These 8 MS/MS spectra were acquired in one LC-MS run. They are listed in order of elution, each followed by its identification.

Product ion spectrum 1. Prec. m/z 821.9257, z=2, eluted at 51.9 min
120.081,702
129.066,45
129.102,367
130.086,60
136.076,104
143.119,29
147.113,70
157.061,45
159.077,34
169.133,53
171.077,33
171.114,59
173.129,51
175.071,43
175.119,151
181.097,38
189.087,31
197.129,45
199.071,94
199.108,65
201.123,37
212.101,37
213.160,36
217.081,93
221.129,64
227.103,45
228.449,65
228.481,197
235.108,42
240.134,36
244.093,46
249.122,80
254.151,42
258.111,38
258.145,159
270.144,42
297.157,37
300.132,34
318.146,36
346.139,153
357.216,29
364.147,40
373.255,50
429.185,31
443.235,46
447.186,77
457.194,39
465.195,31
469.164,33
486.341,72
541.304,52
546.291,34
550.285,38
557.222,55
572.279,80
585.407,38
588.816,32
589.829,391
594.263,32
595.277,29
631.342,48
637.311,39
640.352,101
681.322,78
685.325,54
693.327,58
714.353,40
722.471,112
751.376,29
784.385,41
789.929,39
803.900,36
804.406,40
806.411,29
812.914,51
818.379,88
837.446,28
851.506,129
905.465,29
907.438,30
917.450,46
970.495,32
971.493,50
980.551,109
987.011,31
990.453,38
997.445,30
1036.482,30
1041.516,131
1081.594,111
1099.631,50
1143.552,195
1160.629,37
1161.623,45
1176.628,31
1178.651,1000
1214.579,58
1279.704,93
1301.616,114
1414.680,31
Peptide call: ESFTPTEEHVLVVR - high
Formula: C73H115N19O24 | Source protein: Sphingomyelin phosphodiesterase 4 (SMPD4, Q9NXE4) | Precursor neutral mass: 1641.837 Da | Residues the ladder does not order: E1-S2
Interpreted peaks: [(120.081, "imm F"), (171.114, "internal-TP-CO"), (175.119, "y1"), (181.097, "internal-TP-H2O"), (189.087, "a2"), (199.071, "b2-H2O"), (199.108, "internal-TP"), (213.160, "internal-VL"), (217.081, "b2"), (221.129, "internal-FT-CO"), (235.108, "internal-SF"), (249.122, "internal-FT"), (346.139, "b3-H2O"), (364.147, "b3"), (373.255, "y3"), (447.186, "b4-H2O"), (457.194, "internal-PTEE"), (465.195, "b4"), (486.341, "y4"), (541.304, "y9^2+"), (585.407, "y5"), (589.829, "y10^2+"), (631.342, "y11-H2O^2+"), (640.352, "y11^2+"), (685.325, "b12^2+"), (722.471, "y6"), (812.914, "precursor-H2O^2+"), (851.506, "y7"), (980.551, "y8"), (1081.594, "y9"), (1160.629, "y10-H2O"), (1161.623, "y10-NH3"), (1178.651, "y10"), (1279.704, "y11")]

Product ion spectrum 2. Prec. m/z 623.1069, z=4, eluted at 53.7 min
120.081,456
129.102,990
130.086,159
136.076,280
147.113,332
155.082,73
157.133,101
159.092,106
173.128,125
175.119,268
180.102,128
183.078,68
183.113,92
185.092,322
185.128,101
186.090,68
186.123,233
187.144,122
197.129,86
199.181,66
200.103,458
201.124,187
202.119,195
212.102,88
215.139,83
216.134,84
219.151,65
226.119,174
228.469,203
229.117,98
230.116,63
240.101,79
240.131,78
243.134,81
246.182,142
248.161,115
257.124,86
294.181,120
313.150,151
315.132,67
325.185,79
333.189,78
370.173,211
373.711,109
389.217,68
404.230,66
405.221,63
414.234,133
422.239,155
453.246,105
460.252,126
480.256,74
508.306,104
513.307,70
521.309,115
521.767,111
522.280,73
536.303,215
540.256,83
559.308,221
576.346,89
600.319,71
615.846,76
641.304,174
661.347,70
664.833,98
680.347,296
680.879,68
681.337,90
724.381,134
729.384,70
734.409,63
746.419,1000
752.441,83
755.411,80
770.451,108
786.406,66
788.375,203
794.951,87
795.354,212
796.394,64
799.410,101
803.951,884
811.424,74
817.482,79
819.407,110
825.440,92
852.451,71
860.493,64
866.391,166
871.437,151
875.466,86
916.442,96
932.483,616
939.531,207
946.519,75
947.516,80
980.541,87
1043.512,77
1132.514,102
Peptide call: VGKEVVGTLPGLRLPSSTAHLETK - fairly high
Formula: C110H189N31O34 | Source protein: Zinc finger protein castor homolog 1 (CASZ1, Q86V15) | Precursor neutral mass: 2488.398 Da | Residues the ladder does not order: V1-E4, G7-T8, P10-E22
Interpreted peaks: [(129.102, "a2"), (130.086, "y1-NH3"), (147.113, "y1"), (180.102, "y3-H2O^2+"), (248.161, "y2"), (414.234, "b4"), (513.307, "b5"), (536.303, "y15^3+"), (746.419, "y14-H2O^2+"), (752.441, "b8-H2O"), (770.451, "b8"), (794.951, "y15-H2O^2+"), (803.951, "y15^2+"), (860.493, "y16^2+"), (939.531, "y18^2+"), (980.541, "y19-NH3^2+")]

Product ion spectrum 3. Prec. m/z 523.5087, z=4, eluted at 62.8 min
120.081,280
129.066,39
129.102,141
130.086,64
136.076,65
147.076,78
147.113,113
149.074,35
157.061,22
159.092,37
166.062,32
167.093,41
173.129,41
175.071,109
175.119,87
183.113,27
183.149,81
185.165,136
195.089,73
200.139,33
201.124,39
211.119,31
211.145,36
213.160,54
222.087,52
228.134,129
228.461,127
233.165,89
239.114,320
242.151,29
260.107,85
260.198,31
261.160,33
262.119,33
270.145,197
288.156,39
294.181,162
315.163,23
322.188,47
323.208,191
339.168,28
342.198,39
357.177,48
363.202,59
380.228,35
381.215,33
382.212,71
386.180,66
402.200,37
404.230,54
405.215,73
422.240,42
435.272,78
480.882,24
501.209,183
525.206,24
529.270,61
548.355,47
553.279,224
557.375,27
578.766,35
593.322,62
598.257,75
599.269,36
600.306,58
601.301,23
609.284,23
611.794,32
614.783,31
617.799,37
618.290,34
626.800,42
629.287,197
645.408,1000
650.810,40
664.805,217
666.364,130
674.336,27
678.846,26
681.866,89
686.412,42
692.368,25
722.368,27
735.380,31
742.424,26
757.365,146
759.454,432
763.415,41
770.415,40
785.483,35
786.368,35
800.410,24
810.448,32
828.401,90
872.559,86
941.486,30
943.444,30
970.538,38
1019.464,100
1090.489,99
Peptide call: THFDPMGVRTDAPLMQFK - high
Formula: C93H143N25O26S2 | Source protein: tRNA (guanine(27)-N(2))-dimethyltransferase (TRMT1L, Q7Z2T5) | Precursor neutral mass: 2090.006 Da | Residues the ladder does not order: T1-H2, G7-D11
Interpreted peaks: [(120.081, "imm F"), (129.102, "y1-H2O"), (130.086, "y1-NH3"), (147.113, "y1"), (211.119, "a2"), (239.114, "b2"), (294.181, "y2"), (382.212, "y6^2+"), (386.180, "b3"), (404.230, "y3-H2O"), (405.215, "y3-NH3"), (422.240, "y3"), (501.209, "b4"), (553.279, "y4"), (598.257, "b5"), (629.287, "b11^2+"), (664.805, "b12^2+"), (666.364, "y5"), (681.866, "y12^2+"), (763.415, "y6")]
Apparently also in the isolation window: SSLNPILFR (2+), giving b2 175.071, y1 175.119, b3 288.156, y2 322.188, b4 402.200, y3 435.272, y4 548.355, y5 645.408, y6 759.454

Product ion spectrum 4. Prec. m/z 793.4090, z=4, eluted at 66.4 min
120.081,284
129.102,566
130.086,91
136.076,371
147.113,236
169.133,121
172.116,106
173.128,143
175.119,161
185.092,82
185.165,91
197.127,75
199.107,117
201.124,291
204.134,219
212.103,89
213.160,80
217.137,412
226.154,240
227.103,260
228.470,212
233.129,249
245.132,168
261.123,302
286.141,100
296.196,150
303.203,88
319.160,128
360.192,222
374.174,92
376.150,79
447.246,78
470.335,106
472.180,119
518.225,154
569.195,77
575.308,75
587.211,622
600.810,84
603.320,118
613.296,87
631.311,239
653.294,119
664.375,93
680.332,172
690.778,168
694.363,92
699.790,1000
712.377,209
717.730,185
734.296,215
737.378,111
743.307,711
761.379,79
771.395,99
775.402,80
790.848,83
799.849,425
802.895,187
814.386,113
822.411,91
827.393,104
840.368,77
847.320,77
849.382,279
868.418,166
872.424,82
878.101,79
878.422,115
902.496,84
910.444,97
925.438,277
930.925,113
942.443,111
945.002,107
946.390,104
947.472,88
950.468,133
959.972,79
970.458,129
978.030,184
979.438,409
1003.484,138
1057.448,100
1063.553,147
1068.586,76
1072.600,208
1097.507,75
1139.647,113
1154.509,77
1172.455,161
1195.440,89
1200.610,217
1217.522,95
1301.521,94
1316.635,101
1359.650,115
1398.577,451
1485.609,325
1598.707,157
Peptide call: LSIPKPNLNSTGVNMMSSVHLQQNNYGVK - high
Formula: C136H224N40O43S2 | Source protein: Activity-dependent neuroprotector homeobox protein (ADNP, Q9H2P0) | Precursor neutral mass: 3169.607 Da | Residues the ladder does not order: L1-S2, I3-K5, P6-T11, G12-V13, S17-V19, Q23-Y26, G27-V28
Interpreted peaks: [(129.102, "y1-H2O"), (130.086, "y1-NH3"), (136.076, "imm Y"), (147.113, "y1"), (173.128, "a2"), (201.124, "b2"), (296.196, "b3-H2O"), (303.203, "y3"), (600.810, "y10^2+"), (737.378, "y13^2+"), (775.402, "b15-NH3^2+"), (802.895, "y14^2+"), (822.411, "y7"), (868.418, "y15^2+"), (925.438, "y16^2+"), (950.468, "y8"), (1003.484, "y18^2+"), (1063.553, "y9"), (1200.610, "y10"), (1316.635, "y24^2+")]
Apparently also in the isolation window: MLESGLPEMNDPYVLSPEDDDDHQKDGK (4+), giving y2 204.134, b2 245.132, y3 319.160, b3 374.174, b5 518.225, b6 631.311, y6 712.377, b11 1217.522, y11 1301.521, y12 1398.577, y13 1485.609

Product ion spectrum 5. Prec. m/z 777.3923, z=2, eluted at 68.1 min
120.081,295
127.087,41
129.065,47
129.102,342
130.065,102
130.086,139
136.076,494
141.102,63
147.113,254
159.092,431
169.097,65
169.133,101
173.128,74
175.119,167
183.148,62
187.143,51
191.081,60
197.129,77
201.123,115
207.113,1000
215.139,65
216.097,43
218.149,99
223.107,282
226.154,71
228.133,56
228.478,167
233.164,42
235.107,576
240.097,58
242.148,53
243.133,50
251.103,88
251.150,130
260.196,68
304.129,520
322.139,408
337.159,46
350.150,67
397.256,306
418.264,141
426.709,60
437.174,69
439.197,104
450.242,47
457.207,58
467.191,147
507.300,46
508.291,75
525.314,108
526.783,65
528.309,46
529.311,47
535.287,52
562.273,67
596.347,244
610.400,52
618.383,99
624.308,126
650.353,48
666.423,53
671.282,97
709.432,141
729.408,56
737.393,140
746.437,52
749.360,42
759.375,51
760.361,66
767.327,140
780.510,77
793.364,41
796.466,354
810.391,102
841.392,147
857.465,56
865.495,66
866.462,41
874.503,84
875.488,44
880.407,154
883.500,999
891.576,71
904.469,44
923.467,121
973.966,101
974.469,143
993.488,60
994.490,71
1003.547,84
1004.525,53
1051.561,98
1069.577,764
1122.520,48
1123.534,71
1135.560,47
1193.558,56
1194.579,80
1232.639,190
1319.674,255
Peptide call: SFSYWSSLAQHLK - high
Formula: C73H104N18O20 | Source protein: Zinc finger protein 184 (ZNF184, Q99676) | Precursor neutral mass: 1552.770 Da | Residues the ladder does not order: S1-F2
Interpreted peaks: [(120.081, "imm F"), (129.102, "y1-H2O"), (130.086, "y1-NH3"), (136.076, "imm Y"), (147.113, "y1"), (159.092, "imm W"), (173.128, "internal-SL-CO"), (201.123, "internal-SL"), (207.113, "a2"), (223.107, "internal-SY-CO"), (235.107, "b2"), (251.103, "internal-SY"), (251.150, "internal-HL"), (260.196, "y2"), (304.129, "b3-H2O"), (322.139, "b3"), (337.159, "internal-AQH"), (350.150, "internal-YW"), (397.256, "y3"), (450.242, "internal-LAQH"), (467.191, "b4-H2O"), (507.300, "y4-H2O"), (508.291, "y4-NH3"), (525.314, "y4"), (526.783, "y9-NH3^2+"), (535.287, "y9^2+"), (596.347, "y5"), (671.282, "b5"), (709.432, "y6"), (796.466, "y7"), (865.495, "y8-H2O"), (883.500, "y8"), (1051.561, "y9-H2O"), (1069.577, "y9"), (1232.639, "y10"), (1319.674, "y11")]

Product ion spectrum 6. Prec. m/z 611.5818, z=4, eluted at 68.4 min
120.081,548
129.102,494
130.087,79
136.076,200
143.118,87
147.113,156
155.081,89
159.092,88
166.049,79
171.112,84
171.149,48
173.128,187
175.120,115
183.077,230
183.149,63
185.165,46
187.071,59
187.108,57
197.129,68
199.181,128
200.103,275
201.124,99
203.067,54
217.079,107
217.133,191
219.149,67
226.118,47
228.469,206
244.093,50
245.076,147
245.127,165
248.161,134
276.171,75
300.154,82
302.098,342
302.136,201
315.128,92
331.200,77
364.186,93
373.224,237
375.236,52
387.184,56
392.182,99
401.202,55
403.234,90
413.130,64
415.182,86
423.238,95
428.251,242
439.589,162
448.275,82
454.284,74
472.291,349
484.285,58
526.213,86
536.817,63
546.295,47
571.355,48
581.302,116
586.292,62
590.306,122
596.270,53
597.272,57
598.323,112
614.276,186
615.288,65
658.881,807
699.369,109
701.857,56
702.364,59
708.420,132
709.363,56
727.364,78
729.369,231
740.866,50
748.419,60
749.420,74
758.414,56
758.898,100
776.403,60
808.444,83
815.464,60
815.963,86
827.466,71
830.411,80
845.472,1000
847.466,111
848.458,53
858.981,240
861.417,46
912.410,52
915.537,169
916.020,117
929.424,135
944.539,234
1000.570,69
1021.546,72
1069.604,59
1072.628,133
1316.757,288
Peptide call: AQDEGLLSDVVPFKVPGKDTVTK - high
Formula: C109H179N27O36 | Source protein: Trifunctional enzyme subunit beta, mitochondrial (HADHB, P55084) | Precursor neutral mass: 2442.298 Da | Residues the ladder does not order: A1-Q2, G5-L6, P12-F13, G17-D19, T20-V21
Interpreted peaks: [(120.081, "imm F"), (129.102, "y1-H2O"), (130.087, "y1-NH3"), (143.118, "internal-GL-CO"), (147.113, "y1"), (155.081, "internal-PG"), (171.112, "internal-GL"), (173.128, "internal-LS-CO"), (183.077, "b2-NH3"), (187.071, "internal-EG"), (197.129, "internal-VP"), (200.103, "b2"), (201.124, "internal-LS"), (203.067, "internal-SD"), (217.133, "internal-PF-CO"), (244.093, "internal-QD"), (245.076, "internal-DE"), (245.127, "internal-PF"), (248.161, "y2"), (276.171, "internal-FK"), (300.154, "internal-EGL"), (302.098, "internal-DEG"), (302.136, "internal-SDV"), (315.128, "b3"), (373.224, "internal-PFK"), (375.236, "internal-FKV"), (401.202, "internal-SDVV"), (415.182, "internal-DEGL"), (423.238, "y8^2+"), (439.589, "y12^3+"), (448.275, "y4"), (472.291, "internal-VPFK"), (536.817, "y10^2+"), (596.270, "b6-H2O"), (598.323, "internal-PGKDTV"), (614.276, "b6"), (658.881, "y12^2+"), (699.369, "a7"), (708.420, "y13^2+"), (709.363, "b7-H2O"), (727.364, "b7"), (748.419, "y7"), (815.464, "y15^2+"), (815.963, "y15^2+ isotope"), (827.466, "y8-H2O"), (845.472, "y8"), (848.458, "b16^2+"), (858.981, "y16^2+"), (912.410, "b9-NH3"), (915.537, "y17^2+"), (929.424, "b9"), (944.539, "y9"), (1000.570, "y19^2+"), (1072.628, "y10"), (1316.757, "y12")]

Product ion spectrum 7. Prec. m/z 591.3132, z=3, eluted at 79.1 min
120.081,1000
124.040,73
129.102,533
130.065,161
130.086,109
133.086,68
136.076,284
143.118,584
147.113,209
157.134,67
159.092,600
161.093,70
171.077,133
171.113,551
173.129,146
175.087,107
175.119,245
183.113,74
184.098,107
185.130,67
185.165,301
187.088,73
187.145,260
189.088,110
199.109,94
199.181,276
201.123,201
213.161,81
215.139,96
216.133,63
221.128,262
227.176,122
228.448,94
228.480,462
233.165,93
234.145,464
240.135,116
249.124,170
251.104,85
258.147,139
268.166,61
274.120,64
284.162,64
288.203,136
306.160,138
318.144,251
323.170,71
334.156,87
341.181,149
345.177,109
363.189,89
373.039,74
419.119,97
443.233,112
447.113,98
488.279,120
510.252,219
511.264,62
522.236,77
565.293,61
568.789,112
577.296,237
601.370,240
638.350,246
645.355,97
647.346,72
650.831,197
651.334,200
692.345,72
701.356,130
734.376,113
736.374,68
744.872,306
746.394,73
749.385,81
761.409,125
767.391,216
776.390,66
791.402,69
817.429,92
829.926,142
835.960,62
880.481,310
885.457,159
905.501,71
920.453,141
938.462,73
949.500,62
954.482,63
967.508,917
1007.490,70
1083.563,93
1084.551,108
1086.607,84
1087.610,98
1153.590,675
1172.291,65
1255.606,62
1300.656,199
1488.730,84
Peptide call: LGISTFWSLEKFESK - high
Formula: C84H126N18O24 | Source protein: Kinesin-like protein KIF14 (KIF14, Q15058) | Precursor neutral mass: 1770.918 Da | Residues the ladder does not order: none
Interpreted peaks: [(120.081, "imm F"), (129.102, "y1-H2O"), (130.086, "y1-NH3"), (143.118, "a2"), (147.113, "y1"), (159.092, "imm W"), (161.093, "internal-ST-CO"), (171.077, "internal-ST-H2O"), (171.113, "b2"), (173.129, "internal-IS-CO"), (183.113, "internal-IS-H2O"), (189.088, "internal-ST"), (201.123, "internal-IS"), (216.133, "y2-H2O"), (221.128, "internal-TF-CO"), (234.145, "y2"), (240.135, "internal-EK-H2O"), (249.124, "internal-TF"), (258.147, "internal-EK"), (274.120, "internal-WS"), (306.160, "internal-FW-CO"), (334.156, "internal-FW"), (345.177, "y3-H2O"), (363.189, "y3"), (510.252, "y4"), (522.236, "internal-STFW"), (568.789, "y9-NH3^2+"), (577.296, "y9^2+"), (638.350, "y5"), (650.831, "y10^2+"), (651.334, "y10^2+ isotope"), (692.345, "y11-H2O^2+"), (701.356, "y11^2+"), (744.872, "y12^2+"), (749.385, "y6-H2O"), (767.391, "y6"), (829.926, "y14^2+"), (880.481, "y7"), (949.500, "y8-H2O"), (967.508, "y8"), (1153.590, "y9"), (1300.656, "y10"), (1488.730, "y12")]

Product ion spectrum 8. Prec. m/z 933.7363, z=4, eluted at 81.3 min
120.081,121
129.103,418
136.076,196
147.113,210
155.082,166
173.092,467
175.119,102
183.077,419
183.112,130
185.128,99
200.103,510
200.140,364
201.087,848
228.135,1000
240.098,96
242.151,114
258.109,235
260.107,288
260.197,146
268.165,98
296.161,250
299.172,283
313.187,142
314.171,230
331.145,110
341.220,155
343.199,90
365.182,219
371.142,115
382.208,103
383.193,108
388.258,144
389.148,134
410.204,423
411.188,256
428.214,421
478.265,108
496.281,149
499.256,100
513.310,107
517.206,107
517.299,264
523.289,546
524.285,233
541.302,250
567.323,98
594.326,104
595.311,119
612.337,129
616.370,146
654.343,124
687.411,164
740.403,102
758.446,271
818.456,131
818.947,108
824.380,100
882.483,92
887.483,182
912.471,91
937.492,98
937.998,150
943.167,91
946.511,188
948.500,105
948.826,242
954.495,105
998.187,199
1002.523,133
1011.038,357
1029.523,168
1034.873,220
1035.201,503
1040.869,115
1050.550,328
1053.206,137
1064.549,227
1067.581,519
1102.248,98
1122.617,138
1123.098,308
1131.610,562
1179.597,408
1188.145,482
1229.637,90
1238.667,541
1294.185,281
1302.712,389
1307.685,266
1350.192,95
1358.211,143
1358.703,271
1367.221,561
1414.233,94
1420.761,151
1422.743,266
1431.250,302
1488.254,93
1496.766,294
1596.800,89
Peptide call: EALNLAQMQEQTLQLEQQSKLKEYEAAVEQLK - high
Formula: C161H267N43O56S | Source protein: ATPase family AAA domain-containing protein 3B (ATAD3B, Q5T9A4) | Precursor neutral mass: 3730.916 Da | Residues the ladder does not order: E1-A2, S19-K20
Interpreted peaks: [(129.103, "y1-H2O"), (136.076, "imm Y"), (147.113, "y1"), (173.092, "a2"), (183.077, "b2-H2O"), (185.128, "internal-AL"), (200.103, "internal-AQ"), (200.140, "internal-LN-CO"), (201.087, "b2"), (228.135, "internal-LN"), (240.098, "internal-QE-H2O"), (242.151, "internal-LQ"), (258.109, "internal-QE"), (260.107, "internal-QM"), (260.197, "y2"), (296.161, "b3-H2O"), (299.172, "internal-ALN"), (313.187, "internal-LAQ"), (314.171, "b3"), (331.145, "internal-AQM"), (341.220, "internal-LNL"), (343.199, "internal-QTL"), (371.142, "internal-MQE-H2O"), (388.258, "y3"), (389.148, "internal-MQE"), (410.204, "b4-H2O"), (411.188, "b4-NH3"), (428.214, "b4"), (499.256, "internal-QLEQ"), (517.206, "internal-QMQE"), (517.299, "y4"), (523.289, "b5-H2O"), (541.302, "b5"), (594.326, "b6-H2O"), (595.311, "b6-NH3"), (612.337, "b6"), (616.370, "y5"), (654.343, "y11^2+"), (687.411, "y6"), (740.403, "b7"), (758.446, "y7"), (818.456, "y14^2+"), (882.483, "y15^2+"), (887.483, "y8"), (937.492, "y16-H2O^2+"), (937.998, "y16-NH3^2+"), (946.511, "y16^2+"), (954.495, "y24^3+"), (998.187, "y25^3+"), (1002.523, "y17-NH3^2+"), (1011.038, "y17^2+"), (1040.869, "y26^3+"), (1050.550, "y9"), (1064.549, "y27^3+"), (1067.581, "y18^2+"), (1102.248, "y28^3+"), (1122.617, "y19-H2O^2+"), (1123.098, "y19-NH3^2+"), (1131.610, "y19^2+"), (1179.597, "y10"), (1188.145, "y20^2+"), (1238.667, "y21^2+"), (1294.185, "y22-NH3^2+"), (1302.712, "y22^2+"), (1307.685, "y11"), (1358.211, "y23-H2O^2+"), (1358.703, "y23-NH3^2+"), (1367.221, "y23^2+"), (1414.233, "b24-H2O^2+"), (1420.761, "y12"), (1422.743, "y24-NH3^2+"), (1431.250, "y24^2+"), (1488.254, "y25-NH3^2+"), (1496.766, "y25^2+")]

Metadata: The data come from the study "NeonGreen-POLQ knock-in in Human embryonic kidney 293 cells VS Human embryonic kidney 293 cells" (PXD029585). Taxonomy: Homo sapiens. Conditions of this sample: strain: HEK-293T; material: nuclear extract; extract: mNeonGreen-Trap immunoprecipitation. Digestion enzyme: trypsin. Run on Orbitrap Exploris 480, fragmented with HCD.